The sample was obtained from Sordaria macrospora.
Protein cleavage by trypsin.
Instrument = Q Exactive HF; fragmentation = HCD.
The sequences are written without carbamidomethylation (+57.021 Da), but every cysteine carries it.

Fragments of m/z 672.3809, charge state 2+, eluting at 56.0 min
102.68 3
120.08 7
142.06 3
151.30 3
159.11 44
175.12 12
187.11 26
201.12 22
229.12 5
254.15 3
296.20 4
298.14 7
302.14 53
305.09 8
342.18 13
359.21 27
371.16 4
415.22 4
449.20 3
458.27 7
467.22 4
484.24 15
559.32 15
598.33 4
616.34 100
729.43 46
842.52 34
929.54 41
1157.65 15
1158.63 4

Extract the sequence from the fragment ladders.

Charge 2+ and m/z 672.3809 put the neutral mass of the precursor at 1342.747 Da.

The y series goes from the C-terminus, and its starting value is water plus a proton (19.018):
y1 175.12: +156.10 = R
y3 359.21: +184.09 = a mass that would fit P + S
y4 458.27: +99.06 = V
y5 559.32: +101.05 = T
y6 616.34: +57.02 = G
y7 729.43: +113.09 = L/I
y8 842.52: +113.09 = L/I
y9 929.54: +87.02 = S
y11 1157.65: +228.11 = a mass that would fit D + L/I, or E + V, or M + P
Interval from the last y ion to the full peptide (MH+): 186.10 = a mass that would fit S + V

We read the b series from the N-terminus, starting from a proton (1.007):
b2 187.11: +186.10 = a mass that would fit S + V
b3 302.14: +115.03 = D
b4 415.22: +113.08 = L/I

Together the steps give [186.10]DLSLLGTV[184.09]R, with each open stretch written as its mass. L = Leu or Ile.

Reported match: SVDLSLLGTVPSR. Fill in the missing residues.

- SV: calculated 186.100, observed 186.10
- PS: calculated 184.085, observed 184.09
Calculated mass 1342.746 Da; observed 1342.747 Da.

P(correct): 0.99
What each peak is:
a2 159.11
y1 175.12
b2 187.11
internal LS 201.12
internal DL 229.12
b3 302.14
y3-NH3 342.18
y3 359.21
b4 415.22
y4 458.27
b5-H2O 484.24
y5 559.32
y6-H2O 598.33
y6 616.34
y7 729.43
y8 842.52
y9 929.54
y11 1157.65